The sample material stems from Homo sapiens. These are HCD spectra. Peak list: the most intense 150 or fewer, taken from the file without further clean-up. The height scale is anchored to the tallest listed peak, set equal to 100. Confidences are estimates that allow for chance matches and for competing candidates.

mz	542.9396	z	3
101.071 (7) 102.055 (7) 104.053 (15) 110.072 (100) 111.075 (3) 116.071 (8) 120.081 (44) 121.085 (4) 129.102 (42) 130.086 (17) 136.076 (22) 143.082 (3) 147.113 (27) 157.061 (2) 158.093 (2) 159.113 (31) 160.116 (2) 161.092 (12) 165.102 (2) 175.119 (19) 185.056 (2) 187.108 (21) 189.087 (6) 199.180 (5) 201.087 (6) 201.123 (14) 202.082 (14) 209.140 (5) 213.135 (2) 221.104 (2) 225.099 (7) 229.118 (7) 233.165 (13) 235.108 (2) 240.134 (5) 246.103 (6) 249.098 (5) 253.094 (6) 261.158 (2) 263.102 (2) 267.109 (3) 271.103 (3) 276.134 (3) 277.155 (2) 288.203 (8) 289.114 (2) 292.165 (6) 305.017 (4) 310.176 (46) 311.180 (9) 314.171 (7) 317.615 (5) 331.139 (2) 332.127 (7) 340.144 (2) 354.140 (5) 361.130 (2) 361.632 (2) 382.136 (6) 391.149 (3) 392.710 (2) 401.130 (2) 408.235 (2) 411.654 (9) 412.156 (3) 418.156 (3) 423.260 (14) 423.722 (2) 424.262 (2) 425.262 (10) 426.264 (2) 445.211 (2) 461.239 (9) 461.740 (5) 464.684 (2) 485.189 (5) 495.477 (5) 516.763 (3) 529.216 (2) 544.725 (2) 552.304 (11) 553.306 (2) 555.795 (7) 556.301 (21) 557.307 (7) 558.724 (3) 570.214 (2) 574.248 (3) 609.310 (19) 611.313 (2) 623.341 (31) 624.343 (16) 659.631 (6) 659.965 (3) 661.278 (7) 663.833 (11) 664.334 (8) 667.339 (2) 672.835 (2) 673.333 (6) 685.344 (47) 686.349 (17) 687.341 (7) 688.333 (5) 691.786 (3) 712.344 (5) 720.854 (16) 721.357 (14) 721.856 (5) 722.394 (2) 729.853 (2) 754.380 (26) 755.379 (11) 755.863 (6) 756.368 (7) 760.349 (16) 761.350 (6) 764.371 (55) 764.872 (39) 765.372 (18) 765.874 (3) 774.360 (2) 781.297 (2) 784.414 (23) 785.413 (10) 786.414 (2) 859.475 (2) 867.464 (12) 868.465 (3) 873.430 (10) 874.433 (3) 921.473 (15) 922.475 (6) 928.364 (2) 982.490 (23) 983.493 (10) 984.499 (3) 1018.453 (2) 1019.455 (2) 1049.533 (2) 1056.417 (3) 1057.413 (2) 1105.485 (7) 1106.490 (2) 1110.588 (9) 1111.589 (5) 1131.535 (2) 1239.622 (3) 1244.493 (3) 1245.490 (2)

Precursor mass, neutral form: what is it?
By the relation M = (m/z − 1.00728) × 3, M is 1625.797 Da.

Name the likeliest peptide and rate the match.
1) VSNSEKDIMAEIYK | 99%

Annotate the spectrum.
147.113  y1
310.176  y2
423.260  y3
552.304  y4
623.341  y5
754.380  y6
867.464  y7
982.490  y8
1110.588  y9
555.795  y9++
1239.622  y10
663.833  y11++
720.854  y12++
764.371  y13++
187.108  b2
760.349  b7
873.430  b8
129.102  y1-H2O
130.086  y1-NH3
292.165  y2-H2O
611.313  y10-H2O++
712.344  y12-NH3++
755.863  y13-NH3++
159.113  a2
271.103  internal-SNS-H2O
289.114  internal-SNS
314.171  internal-AEI
332.127  internal-MAE
418.156  internal-SNSE
445.211  internal-IMAE
102.055  imm E
104.053  imm M
136.076  imm Y
160.116  a2 isotope
311.180  y2 isotope
424.262  y3 isotope
553.306  y4 isotope
624.343  y5 isotope
664.334  y11++ isotope
721.357  y12++ isotope
721.856  y12++ 2nd isotope
755.379  y6 isotope
756.368  y13-NH3++ isotope
761.350  b7 isotope
764.872  y13++ isotope
765.372  y13++ 2nd isotope
765.874  y13++ 3rd isotope
868.465  y7 isotope
874.433  b8 isotope
983.493  y8 isotope
984.499  y8 2nd isotope
1111.589  y9 isotope

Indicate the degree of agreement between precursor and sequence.
We calculate m/z 542.9396, so the error is -0.1 ppm.

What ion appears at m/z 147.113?
That peak, m/z 147.113, is y1: the last residue (K), charge 1+.

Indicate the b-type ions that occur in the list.
b2, b7 and b8.

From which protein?
Cathepsin B (CTSB, P07858), residues 232 to 245.